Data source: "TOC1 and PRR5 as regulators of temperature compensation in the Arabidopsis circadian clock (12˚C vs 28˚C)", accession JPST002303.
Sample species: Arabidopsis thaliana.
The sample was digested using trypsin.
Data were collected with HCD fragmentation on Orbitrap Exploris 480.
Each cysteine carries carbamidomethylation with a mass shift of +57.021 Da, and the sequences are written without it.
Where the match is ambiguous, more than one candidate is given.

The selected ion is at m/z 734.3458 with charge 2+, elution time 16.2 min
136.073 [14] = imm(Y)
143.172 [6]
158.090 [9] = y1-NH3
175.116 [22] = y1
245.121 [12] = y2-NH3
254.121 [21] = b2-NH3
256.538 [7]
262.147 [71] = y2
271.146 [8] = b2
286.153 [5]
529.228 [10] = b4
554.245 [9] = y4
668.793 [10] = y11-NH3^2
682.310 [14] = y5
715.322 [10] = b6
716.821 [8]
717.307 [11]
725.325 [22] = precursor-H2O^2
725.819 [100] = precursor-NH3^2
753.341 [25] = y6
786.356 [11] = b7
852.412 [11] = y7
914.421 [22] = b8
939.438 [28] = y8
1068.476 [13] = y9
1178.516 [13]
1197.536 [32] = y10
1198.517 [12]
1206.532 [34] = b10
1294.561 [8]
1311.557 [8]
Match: NREESVAQYESR (prob. 99%)
PTMs: none | Elemental formula: C59H94N20O24 | Matched intensity: 87% | Bond coverage: 9 of 11 | Precursor neutral mass: 1466.677 Da | Stretches of unproven order: N1-R2, Y9-E10